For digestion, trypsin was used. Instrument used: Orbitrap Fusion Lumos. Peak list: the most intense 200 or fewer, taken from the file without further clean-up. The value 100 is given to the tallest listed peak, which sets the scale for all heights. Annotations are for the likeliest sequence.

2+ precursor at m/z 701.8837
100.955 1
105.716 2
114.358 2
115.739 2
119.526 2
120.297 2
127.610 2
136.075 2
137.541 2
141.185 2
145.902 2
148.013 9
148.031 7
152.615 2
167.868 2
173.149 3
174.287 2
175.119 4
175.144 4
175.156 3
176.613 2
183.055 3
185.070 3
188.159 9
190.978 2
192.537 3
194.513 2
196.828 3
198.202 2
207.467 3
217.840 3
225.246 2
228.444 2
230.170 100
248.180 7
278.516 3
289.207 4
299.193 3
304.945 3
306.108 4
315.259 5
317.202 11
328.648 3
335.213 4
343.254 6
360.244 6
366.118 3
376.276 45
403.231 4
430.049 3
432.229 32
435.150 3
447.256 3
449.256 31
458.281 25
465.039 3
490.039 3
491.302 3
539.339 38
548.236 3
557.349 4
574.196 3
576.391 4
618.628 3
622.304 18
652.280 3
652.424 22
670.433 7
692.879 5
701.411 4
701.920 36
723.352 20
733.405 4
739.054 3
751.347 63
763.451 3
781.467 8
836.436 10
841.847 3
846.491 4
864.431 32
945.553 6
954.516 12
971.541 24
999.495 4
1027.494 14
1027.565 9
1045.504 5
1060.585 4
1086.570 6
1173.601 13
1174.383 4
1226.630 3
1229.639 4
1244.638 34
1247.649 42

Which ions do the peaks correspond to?
376.276 y1 +K(+229.16), 539.339 y2 +Y, 652.424 y3 +I, 781.467 y4 +E, 971.541 y5 +W(+3.99), 1086.570 y6 +D, 317.202 b1 +(+229.16)-S, 432.229 b2 +D, 622.304 b3 +W(+3.99), 751.347 b4 +E, 864.431 b5 +I, 1027.494 b6 +Y, 763.451 y4-H2O, 954.516 y5-NH3, 289.207 a1, 723.352 a4, 836.436 a5, 999.495 a6, 692.879 precursor-H2O 2+, 435.150 internal DW(+3.99)E, 548.236 internal DW(+3.99)EI, 136.075 Y immonium, 230.170 whole tag

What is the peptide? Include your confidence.
* (+229.16)-SDW(+3.99)EIYK(+229.16) (prob. 90%)

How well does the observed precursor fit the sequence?
-1.2 ppm, based on a calculated m/z of 701.8846.

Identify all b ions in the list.
b1, b2, b3, b4, b5 and b6.

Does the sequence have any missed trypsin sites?
None present.

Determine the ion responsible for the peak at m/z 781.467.
m/z 781.467 represents y4, namely the last 4 residues (EIYK), charge 1+.